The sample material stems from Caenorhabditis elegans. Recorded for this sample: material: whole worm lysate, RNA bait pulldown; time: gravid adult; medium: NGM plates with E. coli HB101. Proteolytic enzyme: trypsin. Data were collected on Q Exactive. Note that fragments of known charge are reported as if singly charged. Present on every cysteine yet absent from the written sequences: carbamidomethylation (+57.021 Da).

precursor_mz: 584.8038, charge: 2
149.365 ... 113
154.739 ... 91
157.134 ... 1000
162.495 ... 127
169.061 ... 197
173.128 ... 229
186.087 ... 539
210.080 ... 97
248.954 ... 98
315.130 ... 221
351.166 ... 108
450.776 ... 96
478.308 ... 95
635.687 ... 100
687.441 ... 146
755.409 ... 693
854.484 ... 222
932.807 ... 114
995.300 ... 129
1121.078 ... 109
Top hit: ANEVYNAFIK, 0.90
Molecular formula: C54H81N13O16 | Theoretical neutral mass: 1167.5924 Da | Precursor mass error: +0.5 ppm | Matched intensity: 43% | Protein match: DNA/RNA-binding protein Kin17 WH-like domain-containing protein (dxbp-1, Q9XWF2) | Measured neutral mass: 1167.593 Da | Stretches of unproven order: A1-N2, Y5-N6, A7-K10
Ion assignments: y4 (478.31), y6 +YN (755.41), y7 +V (854.48), b2 +AN (186.09), b3 +E (315.13), b2-NH3 (169.06)